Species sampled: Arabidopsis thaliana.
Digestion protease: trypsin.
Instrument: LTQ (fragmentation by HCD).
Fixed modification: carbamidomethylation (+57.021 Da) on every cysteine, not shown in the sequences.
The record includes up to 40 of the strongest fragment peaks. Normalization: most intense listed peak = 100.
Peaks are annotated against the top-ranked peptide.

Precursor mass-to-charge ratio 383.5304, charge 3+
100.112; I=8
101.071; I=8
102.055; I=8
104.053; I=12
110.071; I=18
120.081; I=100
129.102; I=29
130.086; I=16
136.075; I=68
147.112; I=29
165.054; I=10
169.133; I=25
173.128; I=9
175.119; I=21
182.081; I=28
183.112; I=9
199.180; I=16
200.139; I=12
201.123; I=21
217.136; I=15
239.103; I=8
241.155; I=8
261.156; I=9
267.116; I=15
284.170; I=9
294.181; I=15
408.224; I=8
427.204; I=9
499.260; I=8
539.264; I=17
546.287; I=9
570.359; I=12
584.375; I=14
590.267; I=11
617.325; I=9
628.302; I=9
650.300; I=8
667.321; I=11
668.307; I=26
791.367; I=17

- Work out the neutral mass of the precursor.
  With 1.00728 as the proton mass, (m/z − 1.00728) × 3 = 1147.569 Da.

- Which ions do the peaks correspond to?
  147.112 → y(1)
284.170 → y(2)
499.260 → y(4)
628.302 → y(5)
791.367 → y(6)
129.102 → y(1)-H2O
130.086 → y(1)-NH3
199.180 → a(2)
101.071 → immonium Q
102.055 → immonium E
104.053 → immonium M
110.071 → immonium H
136.075 → immonium Y

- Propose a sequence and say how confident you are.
  ILMYESQHK
ID confidence: very strong

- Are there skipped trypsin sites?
  No missed cleavages.

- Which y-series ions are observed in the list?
  y1, y2, y4, y5 and y6.